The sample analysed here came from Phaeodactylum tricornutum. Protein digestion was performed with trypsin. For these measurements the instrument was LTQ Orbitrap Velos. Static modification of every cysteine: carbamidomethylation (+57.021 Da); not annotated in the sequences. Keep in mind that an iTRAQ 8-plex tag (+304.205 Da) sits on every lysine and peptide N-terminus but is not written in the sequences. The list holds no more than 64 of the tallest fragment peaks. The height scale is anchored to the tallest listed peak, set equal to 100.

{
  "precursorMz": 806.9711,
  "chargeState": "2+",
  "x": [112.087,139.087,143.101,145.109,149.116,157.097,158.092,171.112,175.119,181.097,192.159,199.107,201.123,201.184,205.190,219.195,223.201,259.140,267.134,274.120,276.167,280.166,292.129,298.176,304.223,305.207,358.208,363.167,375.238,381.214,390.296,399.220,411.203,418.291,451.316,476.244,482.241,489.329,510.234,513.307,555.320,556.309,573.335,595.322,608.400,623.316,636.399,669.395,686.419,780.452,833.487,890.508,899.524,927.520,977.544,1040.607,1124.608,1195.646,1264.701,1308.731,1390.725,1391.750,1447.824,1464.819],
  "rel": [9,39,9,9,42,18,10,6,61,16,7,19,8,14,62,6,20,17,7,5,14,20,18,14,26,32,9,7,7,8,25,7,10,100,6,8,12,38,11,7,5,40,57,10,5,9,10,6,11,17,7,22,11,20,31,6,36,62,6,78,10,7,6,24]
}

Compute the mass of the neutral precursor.
(m/z − 1.00728) × 2 = 1611.928 Da.

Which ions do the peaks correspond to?
112.087 (imm R-NH3) | 158.092 (y1-NH3) | 171.112 (internal PT-CO) | 175.119 (y1) | 181.097 (internal PT-H2O) | 199.107 (internal PT) | 201.123 (internal TV) | 259.140 (y2-NH3) | 274.120 (internal FSG-H2O) | 276.167 (y2) | 280.166 (internal PTV-H2O) | 292.129 (internal FSG) | 298.176 (internal PTV) | 358.208 (y3-NH3) | 363.167 (internal AFSG) | 375.238 (y3) | 390.296 (a1) | 399.220 (internal PTVT) | 418.291 (b1) | 489.329 (b2) | 555.320 (y5-H2O) | 556.309 (y5-NH3) | 573.335 (y5) | 608.400 (a3) | 636.399 (b3) | 669.395 (y6-NH3) | 686.419 (y6) | 780.452 (b5) | 833.487 (y7) | 890.508 (y8) | 899.524 (a6) | 927.520 (b6) | 977.544 (y9) | 1040.607 (b7) | 1124.608 (y10) | 1195.646 (y11)

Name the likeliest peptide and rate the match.
LAFSGFIPTVTR
Reliability: 99%